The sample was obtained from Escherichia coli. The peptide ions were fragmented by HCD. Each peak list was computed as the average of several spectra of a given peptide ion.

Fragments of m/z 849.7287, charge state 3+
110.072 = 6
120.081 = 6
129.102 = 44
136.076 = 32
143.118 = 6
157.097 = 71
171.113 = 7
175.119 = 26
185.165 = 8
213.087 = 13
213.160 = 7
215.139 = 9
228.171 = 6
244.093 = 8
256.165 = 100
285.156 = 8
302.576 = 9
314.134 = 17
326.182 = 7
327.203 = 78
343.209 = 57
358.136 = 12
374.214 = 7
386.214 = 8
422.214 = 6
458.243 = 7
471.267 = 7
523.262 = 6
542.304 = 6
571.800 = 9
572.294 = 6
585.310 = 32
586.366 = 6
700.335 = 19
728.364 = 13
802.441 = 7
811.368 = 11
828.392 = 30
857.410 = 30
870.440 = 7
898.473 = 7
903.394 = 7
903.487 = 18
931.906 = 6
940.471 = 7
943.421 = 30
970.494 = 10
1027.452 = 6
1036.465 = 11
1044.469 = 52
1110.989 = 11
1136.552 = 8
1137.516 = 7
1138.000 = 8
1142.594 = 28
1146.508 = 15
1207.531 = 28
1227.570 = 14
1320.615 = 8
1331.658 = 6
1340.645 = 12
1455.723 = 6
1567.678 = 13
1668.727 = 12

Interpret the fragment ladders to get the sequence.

With m/z 849.7287 and charge 3+, the precursor has a neutral mass of 2546.164 Da.

From the C-terminus, the y series, with water plus one proton (19.018) as its origin:
y1 175.119: +156.101 = R
y3 343.209: +168.090 = maybe A + P; order not shown
y4 471.267: +128.058 = Q
y5 585.310: +114.043 = N
y6 700.335: +115.025 = D
y7 828.392: +128.057 = Q
y8 943.421: +115.029 = D
y9 1044.469: +101.048 = T
y10 1207.531: +163.062 = Y
y11 1320.615: +113.084 = L/I
y? 1567.678: +247.063 = unidentified residues
y? 1668.727: +101.049 = T
Whole peptide (MH+) minus the last y ion: 878.44 = unidentified residues

Take a proton (1.007) as the start and read the b series from the N-terminus:
b? 157.097: +156.090 = maybe R, or G + V; order not shown
b? 256.165: +99.068 = V
b? 327.203: +71.038 = A
b? 458.243: +131.040 = M
b? 1227.570: +769.327 = unidentified residues
b? 1340.645: +113.075 = L/I

b 458.243 plus y 1668.727 differs from the neutral mass plus two protons by 421.21 = unidentified residues

Reading, N- to C-terminus: [156.090]VAM[421.21]T[247.063]LYTDQDNQ[168.090]R (unresolved stretches are given as masses). I and L are not distinguished.

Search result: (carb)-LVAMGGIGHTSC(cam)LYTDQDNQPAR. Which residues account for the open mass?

(carb)-L weighs 156.090, for the gap of 156.090.
GGIGH weighs 421.207, for the gap of 421.21.
SC(cam) weighs 247.063, for the gap of 247.063.
PA weighs 168.090, for the gap of 168.090.
The peptide's calculated mass is 2546.164 Da.

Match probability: 99%
Identified fragments:
* 256.165 = b2
* 327.203 = b3
* 157.097 = b1
* 343.209 = y3
* 1044.469 = y9
* 129.102 = a1
* 585.310 = y5
* 136.076 = Imm-Y
* 828.392 = y7
* 943.421 = y8
* 1207.531 = y10
* 175.119 = y1
* 700.335 = y6
* 1146.508 = y21^2
* 1227.570 = b12
* 1567.678 = y13
* 1668.727 = y14
* 1340.645 = b13
* 358.136 = internal QDN
* 811.368 = y7-NH3
* 1110.989 = y20^2
* 1036.465 = y19-H2O^2
* 1320.615 = y11
* 1138.000 = y21-NH3^2
* 285.156 = internal GGIG
* 244.093 = internal DQ
* 471.267 = y4
* 326.182 = y3-NH3
* 458.243 = b4
* 903.394 = y15^2
* 171.113 = internal VA
* 931.906 = y16^2
* 228.171 = a2
* 143.118 = internal VA-CO
* 110.072 = Imm-H
* 1027.452 = y9-NH3